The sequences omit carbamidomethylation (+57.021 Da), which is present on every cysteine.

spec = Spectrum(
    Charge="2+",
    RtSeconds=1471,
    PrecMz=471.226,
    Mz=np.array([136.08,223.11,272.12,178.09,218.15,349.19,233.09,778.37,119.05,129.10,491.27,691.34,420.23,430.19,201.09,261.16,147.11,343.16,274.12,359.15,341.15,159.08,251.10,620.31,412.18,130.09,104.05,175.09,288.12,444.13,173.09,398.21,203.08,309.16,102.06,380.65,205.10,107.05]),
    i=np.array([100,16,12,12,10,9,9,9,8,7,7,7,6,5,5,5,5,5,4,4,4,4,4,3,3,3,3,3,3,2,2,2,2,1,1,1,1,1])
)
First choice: YSAEAAMAK
Assignment confidence: 99%
Mods: none; Chemical formula: C40H64N10O14S; Calculated mass: 940.4324 Da; Share of listed intensity explained: 84%; Protein match: Cyclohex-1-ene-1-carbonyl-CoA dehydrogenase (HMPREF9195_00088, A0AA87THK4); Location: 322-330; Measured neutral mass: 940.437 Da
Explained peaks:
102.06 → E immonium
104.05 → M immonium
129.10 → y1-H2O
130.09 → y1-NH3
136.08 → Y immonium
147.11 → y1
159.08 → internal SA
173.09 → internal AE-CO
175.09 → internal AM-CO
201.09 → internal AE
203.08 → internal AM
218.15 → y2
223.11 → a2
233.09 → b2-H2O
251.10 → b2
272.12 → internal AEA
274.12 → internal AAM
288.12 → internal SAE
343.16 → internal AEAA
349.19 → y3
359.15 → internal SAEA
420.23 → y4
491.27 → y5
620.31 → y6
691.34 → y7
778.37 → y8

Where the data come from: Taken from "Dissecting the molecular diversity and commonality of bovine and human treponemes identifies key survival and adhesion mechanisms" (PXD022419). Recorded for this sample: material: cell pellet. Peptides were generated by digestion with trypsin. Spectra from Q Exactive.